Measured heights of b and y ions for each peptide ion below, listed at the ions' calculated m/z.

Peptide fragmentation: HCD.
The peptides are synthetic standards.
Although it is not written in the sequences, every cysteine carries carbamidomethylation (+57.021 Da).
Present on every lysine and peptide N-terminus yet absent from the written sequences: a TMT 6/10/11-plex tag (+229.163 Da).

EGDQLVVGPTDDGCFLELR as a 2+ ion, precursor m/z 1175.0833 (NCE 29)
175.119 18 y1
288.203 29 y2
359.213 17 b1
416.234 5 b2
417.246 5 y3
530.330 3 y4
531.261 100 b3
659.320 35 b4
677.398 3 y5
772.404 64 b5
837.429 2 y6
871.472 98 b6
894.450 95 y7
970.541 93 b7
1009.477 44 y8
1027.562 27 b8
1124.504 5 y9
1225.663 3 b10
1322.604 24 y11
1340.690 18 b11
1379.626 79 y12
1455.716 30 b12
1478.694 45 y13
1577.763 20 y14
1672.769 2 b14
1690.847 7 y15
1818.906 18 y16
1932.921 1 b16
1933.932 2 y17
1990.954 3 y18

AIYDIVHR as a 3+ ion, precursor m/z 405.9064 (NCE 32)
156.593 8 y2 2+
175.119 43 y1
206.127 8 y3 2+
262.669 4 y4 2+
301.207 34 b1
312.178 49 y2
320.182 1 y5 2+
411.246 71 y3
414.291 75 b2
524.330 21 y4
577.355 23 b3
639.357 25 y5
692.382 100 b4
802.421 3 y6
805.466 10 b5
904.534 1 b6

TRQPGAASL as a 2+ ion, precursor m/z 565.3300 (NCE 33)
132.102 13 y1
219.134 53 y2
290.171 7 y3
331.218 5 b1
356.719 4 b4 2+
385.230 12 b5 2+
420.748 29 b6 2+
456.267 69 b7 2+
487.319 14 b2
499.783 100 b8 2+
515.282 32 y6
615.378 16 b3
643.341 2 y7
769.452 3 b5
799.442 4 y8
840.489 8 b6
911.526 14 b7
998.558 3 b8

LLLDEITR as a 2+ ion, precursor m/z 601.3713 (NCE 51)
175.119 100 y1
276.167 17 y2
343.254 89 b1
389.251 22 y3
456.338 67 b2
518.293 47 y4
569.422 24 b3
633.320 6 y5
684.449 95 b4
746.404 4 y6
813.492 12 b5
859.488 4 y7

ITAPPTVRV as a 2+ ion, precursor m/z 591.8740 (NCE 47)
274.187 11 y2
286.182 1 y5 2+
343.254 30 b1
373.256 4 y3
444.302 37 b2
515.339 100 b3
533.335 2 b8 2+
571.356 4 y5
612.392 4 b4
668.409 15 y6
739.446 5 y7
810.492 5 b6
840.494 7 y8

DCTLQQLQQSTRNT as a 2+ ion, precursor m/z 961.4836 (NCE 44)
120.066 2 y1
234.108 3 y2
345.197 100 b1
390.210 11 y3
491.257 6 y4
505.228 57 b2
578.289 59 y5
606.275 79 b3
706.348 3 y6
719.360 54 b4
834.406 6 y7
847.418 44 b5
975.477 27 b6
1075.549 3 y9
1088.561 6 b7
1203.608 4 y10
1216.619 3 b8
1316.692 4 y11
1577.770 4 y13

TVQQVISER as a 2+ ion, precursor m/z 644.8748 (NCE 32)
175.119 100 y1
304.162 8 y2
331.218 52 b1
391.194 16 y3
430.286 41 b2
504.278 15 y4
558.345 49 b3
603.346 17 y5
686.403 97 b4
731.405 20 y6
785.472 89 b5
859.463 34 y7
898.556 42 b6
958.532 46 y8
985.588 17 b7
1114.631 28 b8

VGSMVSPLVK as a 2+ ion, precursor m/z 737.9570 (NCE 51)
329.239 38 b1
376.276 38 y1
386.260 41 b2
473.292 100 b3
475.344 18 y2
588.428 4 y3
604.333 51 b4
685.481 8 y4
703.401 17 b5
790.433 9 b6

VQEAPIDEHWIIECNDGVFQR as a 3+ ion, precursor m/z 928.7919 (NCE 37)
175.119 19 y1
303.178 4 y2
329.239 16 b1
450.246 7 y3
457.297 11 b2
549.314 2 y4
586.340 37 b3
606.336 74 y5
624.825 66 b9 2+
657.377 79 b4
717.864 22 b10 2+
721.363 5 y6
754.430 6 b5
774.406 10 b11 2+
830.948 4 b12 2+
835.406 6 y7
867.514 16 b6
895.470 2 b13 2+
982.541 66 b7
995.436 23 y8
1111.583 100 b8
1124.479 33 y9
1237.563 54 y10
1248.642 8 b9
1350.647 44 y11
1536.726 22 y12
1673.785 1 y13

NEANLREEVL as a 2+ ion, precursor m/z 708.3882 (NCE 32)
132.102 4 y1
231.170 12 y2
344.213 21 b1
464.264 30 b6 2+
473.256 33 b2
528.785 19 b7 2+
544.293 13 b3
593.307 100 b8 2+
642.841 61 b9 2+
645.357 5 y5
658.336 26 b4
758.441 5 y6
771.420 16 b5
872.484 4 y7
943.521 17 y8
1072.563 8 y9
1185.606 2 b8

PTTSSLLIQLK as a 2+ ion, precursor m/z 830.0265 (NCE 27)
376.276 100 y1
428.271 23 b2
489.360 54 y2
529.318 25 b3
616.350 19 b4
617.418 69 y3
703.382 19 b5
730.502 49 y4
816.466 44 b6
843.586 36 y5
929.551 54 b7
956.671 13 y6
1042.635 45 b8
1043.703 19 y7
1130.735 15 y8
1170.693 26 b9
1231.782 10 y9
1283.777 22 b10
1332.830 6 y10

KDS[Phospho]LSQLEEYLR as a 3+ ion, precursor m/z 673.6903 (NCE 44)
175.119 96 y1
288.203 12 y2
294.218 9 b1 2+
351.731 100 b2 2+
451.266 28 y3
580.309 27 y4
599.318 6 b6 2+
702.455 11 b2
709.352 16 y5
822.436 15 y6
950.494 5 y7
1037.526 14 y8
1150.610 6 y9

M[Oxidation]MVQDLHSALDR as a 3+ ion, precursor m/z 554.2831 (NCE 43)
175.119 74 y1
290.146 5 y2
349.683 23 y6 2+
403.230 8 y3
406.225 3 y7 2+
474.267 25 y4
508.246 32 b2
561.299 100 y5
607.315 10 b3
698.358 31 y6
735.373 3 b4
811.442 8 y7
850.400 15 b5
926.469 5 y8
963.484 2 b6
1054.528 3 y9

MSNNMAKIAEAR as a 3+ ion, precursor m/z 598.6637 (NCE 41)
175.119 68 y1
246.156 100 y2
361.211 26 b1
375.199 4 y3
446.236 13 y4
448.243 12 b2
458.793 2 y6 2+
494.311 5 y7 2+
559.320 13 y5
559.831 3 y8 2+
562.286 24 b3
616.853 5 y9 2+
618.336 44 b7 2+
673.874 4 y10 2+
674.878 16 b8 2+
676.329 36 b4
710.396 18 b9 2+
717.390 15 y11 2+
774.918 16 b10 2+
807.369 17 b5
810.436 18 b11 2+
878.406 18 b6
916.578 4 y6
987.615 6 y7
1118.655 4 y8
1346.741 3 y10